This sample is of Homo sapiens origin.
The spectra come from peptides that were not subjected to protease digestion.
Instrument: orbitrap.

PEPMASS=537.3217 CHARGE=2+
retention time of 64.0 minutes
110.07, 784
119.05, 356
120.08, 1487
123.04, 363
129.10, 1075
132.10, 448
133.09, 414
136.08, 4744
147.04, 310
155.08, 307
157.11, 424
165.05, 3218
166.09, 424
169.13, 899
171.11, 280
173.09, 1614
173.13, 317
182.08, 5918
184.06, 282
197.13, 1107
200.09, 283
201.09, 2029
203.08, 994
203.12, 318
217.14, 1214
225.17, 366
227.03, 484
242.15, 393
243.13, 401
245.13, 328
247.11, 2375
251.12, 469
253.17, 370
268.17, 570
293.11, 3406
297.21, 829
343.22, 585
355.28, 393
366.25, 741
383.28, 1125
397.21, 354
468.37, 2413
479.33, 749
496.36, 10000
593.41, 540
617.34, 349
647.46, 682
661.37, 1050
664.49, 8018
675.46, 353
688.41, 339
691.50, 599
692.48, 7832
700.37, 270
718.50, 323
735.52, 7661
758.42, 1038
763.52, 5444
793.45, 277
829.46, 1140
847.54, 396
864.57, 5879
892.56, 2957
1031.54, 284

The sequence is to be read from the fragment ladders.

Precursor at m/z 537.3217 and 2+, hence neutral mass 1072.629 Da.

b ladder from the N-terminus, baseline proton = 1.007:
b 383.28: +382.27 = a gap, not read here
b 496.36: +113.08 = L/I
b 593.41: +97.05 = P
b 692.48: +99.07 = V
b 763.52: +71.04 = A
b 892.56: +129.04 = E
End of the b ladder to MH+ - H2O: 163.07 = Y

Putting the steps together: [gap 382.27]LPVAEY. This is not a full sequence. Leu and Ile weigh the same, so both are written L.

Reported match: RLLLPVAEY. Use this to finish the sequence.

382.27 = RLL (calculated 382.269)
The peptide's calculated mass is 1072.628 Da.

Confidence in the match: 0.99
Ion assignments:
immonium Y	136.08
PV-CO internal	169.13
VA internal	171.11
AE-CO internal	173.09
y1	182.08
PV internal	197.13
AE internal	201.09
b2-NH3	253.17
PVA internal	268.17
y2-H2O	293.11
b5++	297.21
a3	355.28
b3-NH3	366.25
b3	383.28
PVAE internal	397.21
a4	468.37
b4-NH3	479.33
b4	496.36
b5	593.41
a6	664.49
b6-NH3	675.46
b6	692.48
a7	735.52
b7	763.52
a8	864.57
b8	892.56